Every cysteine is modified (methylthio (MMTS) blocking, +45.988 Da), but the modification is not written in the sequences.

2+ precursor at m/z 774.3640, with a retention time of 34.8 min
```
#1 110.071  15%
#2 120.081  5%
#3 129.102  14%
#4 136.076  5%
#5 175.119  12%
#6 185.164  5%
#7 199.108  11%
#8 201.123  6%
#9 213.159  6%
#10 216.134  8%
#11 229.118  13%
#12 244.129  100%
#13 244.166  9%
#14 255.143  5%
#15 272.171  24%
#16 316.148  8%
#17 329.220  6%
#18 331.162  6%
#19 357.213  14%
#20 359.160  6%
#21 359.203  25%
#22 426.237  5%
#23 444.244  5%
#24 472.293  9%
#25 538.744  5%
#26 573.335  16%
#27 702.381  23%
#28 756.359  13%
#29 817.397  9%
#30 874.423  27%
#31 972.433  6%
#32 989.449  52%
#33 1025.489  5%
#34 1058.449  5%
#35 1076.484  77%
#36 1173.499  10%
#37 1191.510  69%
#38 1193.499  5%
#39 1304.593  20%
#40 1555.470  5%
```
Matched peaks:
mz,ion
175.119,y1
185.164,internal VL-CO
201.123,internal LS
213.159,internal VL
216.134,a3
229.118,internal LD
244.129,b3
255.143,y2-NH3
272.171,y2
316.148,internal LDS
329.220,a4
357.213,b4
359.203,y3
538.744,y10(2+)
573.335,y5
702.381,y6
817.397,y7
874.423,y8
972.433,y9-NH3
989.449,y9
1076.484,y10
1173.499,y11-H2O
1191.510,y11
1304.593,y12
Best match: SGVLDSN[+0.9840]GDETLSPR
Match confidence: confident, 99%
Chemical formula: C62H102N18O28
Precursor mass error: +1.5 ppm
Explained intensity: 81%
Bond coverage: 11 of 14
From protein: Transferrin (LOC103507786, A0A3Q0IQ04)
Protein positions: 163-177
Organism: Diaphorina citri
Residues the ladder does not order: S1-V3, T11-L12

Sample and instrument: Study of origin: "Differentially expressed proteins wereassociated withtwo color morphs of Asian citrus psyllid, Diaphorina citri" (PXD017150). Source species: Diaphorina citri. Cleavage enzyme: trypsin. Run on Q Exactive.